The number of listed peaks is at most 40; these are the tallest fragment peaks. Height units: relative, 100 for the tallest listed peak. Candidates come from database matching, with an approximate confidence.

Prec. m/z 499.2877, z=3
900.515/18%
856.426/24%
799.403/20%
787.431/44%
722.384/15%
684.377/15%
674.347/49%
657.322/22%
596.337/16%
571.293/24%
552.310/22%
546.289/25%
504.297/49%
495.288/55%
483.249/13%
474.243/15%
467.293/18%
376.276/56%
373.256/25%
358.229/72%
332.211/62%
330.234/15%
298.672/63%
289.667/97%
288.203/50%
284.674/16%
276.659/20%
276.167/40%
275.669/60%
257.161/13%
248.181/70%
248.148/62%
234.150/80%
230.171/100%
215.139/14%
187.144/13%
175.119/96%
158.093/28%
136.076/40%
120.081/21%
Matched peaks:
158.093: y1-NH3+
175.119: y1+
187.144: int TL-CO
215.139: int TL
230.171: cleaved tag
248.148: b2++
288.203: y2+
289.667: b3-H2O++
298.672: b3++
330.234: a1+
358.229: b1+
467.293: a2+
495.288: b2+
546.289: y4+
596.337: b3+
657.322: y5-NH3+
674.347: y5+
787.431: y6+
900.515: y7+
Matches:
* (tmt)-QHTLLQEELR (near certain, 99%)
Formula: C62[13C]4H111N18[15N]O20; Mass error: +3.7 ppm; Intensity explained: 55%; Backbone bonds with an ion: 8 of 9; Order taken from the database: none

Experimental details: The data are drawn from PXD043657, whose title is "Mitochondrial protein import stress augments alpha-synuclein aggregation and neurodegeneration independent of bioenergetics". This one is from Mus musculus. The sample: material: spinal cord, Triton X-100 insoluble fraction; extract: 0.5% Triton X-100 insoluble fraction. Digested with trypsin. The instrument in this experiment was Orbitrap Fusion Lumos.